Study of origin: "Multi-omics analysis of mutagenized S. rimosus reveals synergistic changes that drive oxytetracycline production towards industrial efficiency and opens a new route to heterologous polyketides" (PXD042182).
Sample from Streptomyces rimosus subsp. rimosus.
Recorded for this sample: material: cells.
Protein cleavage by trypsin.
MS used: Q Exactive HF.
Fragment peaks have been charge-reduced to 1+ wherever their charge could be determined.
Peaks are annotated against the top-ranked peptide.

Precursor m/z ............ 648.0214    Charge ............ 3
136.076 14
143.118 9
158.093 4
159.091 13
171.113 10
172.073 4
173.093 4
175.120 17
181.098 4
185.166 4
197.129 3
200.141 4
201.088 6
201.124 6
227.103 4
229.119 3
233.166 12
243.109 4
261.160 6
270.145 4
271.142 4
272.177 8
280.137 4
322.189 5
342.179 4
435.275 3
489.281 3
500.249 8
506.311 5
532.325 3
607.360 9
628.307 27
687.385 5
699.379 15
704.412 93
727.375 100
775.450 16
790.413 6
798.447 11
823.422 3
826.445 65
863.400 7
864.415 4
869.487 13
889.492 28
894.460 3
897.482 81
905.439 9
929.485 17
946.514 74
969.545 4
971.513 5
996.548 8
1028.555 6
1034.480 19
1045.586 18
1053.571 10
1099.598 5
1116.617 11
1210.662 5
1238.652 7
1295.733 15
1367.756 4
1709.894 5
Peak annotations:
mz,ion
143.118,AV-CO internal
158.093,y1-NH3
171.113,AV internal
172.073,GN internal
173.093,TA internal
175.120,y1
201.124,LD-CO internal
229.119,LD internal
233.166,LF-CO internal
243.109,GNA internal
261.160,LF internal
270.145,APT internal
271.142,VGN internal
322.189,y2
342.179,AVGN internal
435.275,y3
489.281,y4-NH3
500.249,b4
506.311,y4
607.360,y5
628.307,b6
687.385,y6-NH3
699.379,a7
704.412,y6
727.375,b7
775.450,y7
798.447,a8
826.445,b8
869.487,a9
889.492,y8
897.482,b9
929.485,y9-NH3
946.514,y9
996.548,b10
1028.555,y10-NH3
1045.586,y10
1053.571,b11
1099.598,y11-NH3
1116.617,y11
1210.662,a13
1238.652,b13
Putative peptide: DRLDGAVVAVGNAPTALFR (confident, 99%)
Formula: C85H140N26O26; Error: -0.4 ppm; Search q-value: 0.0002; Source protein: Precorrin-8X methylmutase (cobH, A0ABY3Z7V0); Precursor neutral mass: 1941.042 Da